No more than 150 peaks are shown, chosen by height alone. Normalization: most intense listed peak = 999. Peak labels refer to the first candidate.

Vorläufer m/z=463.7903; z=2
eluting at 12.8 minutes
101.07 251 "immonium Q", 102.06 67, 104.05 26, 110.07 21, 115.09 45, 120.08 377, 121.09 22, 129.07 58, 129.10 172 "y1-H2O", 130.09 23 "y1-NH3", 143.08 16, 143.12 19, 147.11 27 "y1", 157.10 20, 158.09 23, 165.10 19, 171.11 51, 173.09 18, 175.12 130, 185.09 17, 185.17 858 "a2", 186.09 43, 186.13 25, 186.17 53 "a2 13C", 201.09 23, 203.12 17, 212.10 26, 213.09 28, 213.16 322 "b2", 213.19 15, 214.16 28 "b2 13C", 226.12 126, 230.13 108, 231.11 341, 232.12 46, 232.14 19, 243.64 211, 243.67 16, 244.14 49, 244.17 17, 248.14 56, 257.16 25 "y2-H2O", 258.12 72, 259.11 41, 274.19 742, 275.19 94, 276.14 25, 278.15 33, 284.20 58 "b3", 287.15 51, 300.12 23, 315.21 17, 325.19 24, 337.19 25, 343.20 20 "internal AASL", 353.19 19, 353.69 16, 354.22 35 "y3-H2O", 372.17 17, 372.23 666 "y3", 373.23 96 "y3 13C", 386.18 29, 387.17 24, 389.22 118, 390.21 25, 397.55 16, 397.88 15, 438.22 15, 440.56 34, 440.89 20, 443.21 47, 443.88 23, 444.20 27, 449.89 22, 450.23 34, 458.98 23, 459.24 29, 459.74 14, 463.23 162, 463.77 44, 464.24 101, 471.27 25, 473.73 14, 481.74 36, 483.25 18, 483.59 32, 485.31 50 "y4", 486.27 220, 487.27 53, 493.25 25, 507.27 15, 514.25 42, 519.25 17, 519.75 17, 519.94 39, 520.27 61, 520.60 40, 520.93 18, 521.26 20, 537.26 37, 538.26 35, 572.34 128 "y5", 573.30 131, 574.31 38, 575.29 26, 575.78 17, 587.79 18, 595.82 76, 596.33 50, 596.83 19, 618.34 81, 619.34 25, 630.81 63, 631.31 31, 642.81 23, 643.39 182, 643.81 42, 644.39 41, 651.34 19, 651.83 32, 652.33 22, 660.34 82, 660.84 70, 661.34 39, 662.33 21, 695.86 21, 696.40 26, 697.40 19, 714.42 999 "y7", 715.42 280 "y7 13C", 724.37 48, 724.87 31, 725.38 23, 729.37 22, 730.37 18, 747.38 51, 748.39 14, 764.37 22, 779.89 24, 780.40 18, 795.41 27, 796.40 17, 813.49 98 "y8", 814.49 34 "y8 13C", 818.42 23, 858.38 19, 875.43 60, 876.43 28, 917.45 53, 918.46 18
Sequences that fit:
  LVAASLPQK (99%)
PTMs: none
Error: +6.9 ppm
Residues the ladder does not order: P7-Q8

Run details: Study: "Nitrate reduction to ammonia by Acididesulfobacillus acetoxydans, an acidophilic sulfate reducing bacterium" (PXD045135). The origin of the sample is Acididesulfobacillus acetoxydans. Sample details: strain: DSM 29876; material: cells; medium: anoxic basal medium with glycerol and yeast extract; time: mid-exponential phase; treatment: sulfate as electron acceptor (20 mM sulfate). The protease here was trypsin. Tandem mass spectra were obtained on Orbitrap Exploris 480 by means of HCD fragmentation.